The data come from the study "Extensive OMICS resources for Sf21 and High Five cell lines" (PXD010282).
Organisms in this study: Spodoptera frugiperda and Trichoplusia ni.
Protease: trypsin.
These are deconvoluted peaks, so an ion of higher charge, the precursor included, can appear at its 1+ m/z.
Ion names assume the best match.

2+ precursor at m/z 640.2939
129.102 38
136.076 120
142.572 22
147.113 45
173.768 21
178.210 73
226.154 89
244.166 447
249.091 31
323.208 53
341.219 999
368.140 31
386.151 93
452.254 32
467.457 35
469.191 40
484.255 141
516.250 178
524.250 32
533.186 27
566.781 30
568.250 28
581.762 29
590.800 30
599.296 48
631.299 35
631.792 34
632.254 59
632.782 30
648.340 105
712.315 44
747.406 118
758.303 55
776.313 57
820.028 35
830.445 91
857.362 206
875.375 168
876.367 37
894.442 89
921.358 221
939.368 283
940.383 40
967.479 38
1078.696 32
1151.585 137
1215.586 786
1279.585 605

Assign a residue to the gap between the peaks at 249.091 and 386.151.
The distance between the peaks is 137.060, which fits the residue mass of histidine (H), 137.059.

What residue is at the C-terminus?
Lysine, written K.

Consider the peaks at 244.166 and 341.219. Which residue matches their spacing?
Between the peaks lies a gap of 97.053, matching proline (P), for which the residue mass is 97.053.

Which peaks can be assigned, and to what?
147.11 (y1), 244.17 (y2), 341.22 (y3), 648.34 (y6), 747.41 (y7), 894.44 (y8), 516.25 (y9^2), 566.78 (y10^2), 249.09 (b2), 386.15 (b3), 533.19 (b4), 632.25 (b5), 776.31 (b7), 939.37 (b8), 129.10 (y1-H2O), 226.15 (y2-H2O), 323.21 (y3-H2O), 830.45 (y8-CH4SO), 484.26 (y9-CH4SO^2), 368.14 (b3-H2O), 469.19 (b4-CH4SO), 712.32 (b7-CH4SO), 758.30 (b7-H2O), 875.38 (b8-CH4SO), 921.36 (b8-H2O), 631.30 (parent-H2O^2), 631.79 (parent-NH3^2), 1279.59 (parent), 136.08 (Imm-Y)

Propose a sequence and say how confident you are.
1. M(+15.99)THM(+15.99)VGSYPPK | very strong, 99%

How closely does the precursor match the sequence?
From the calculated m/z, 640.2941, an error of -0.3 ppm follows.

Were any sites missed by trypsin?
None present.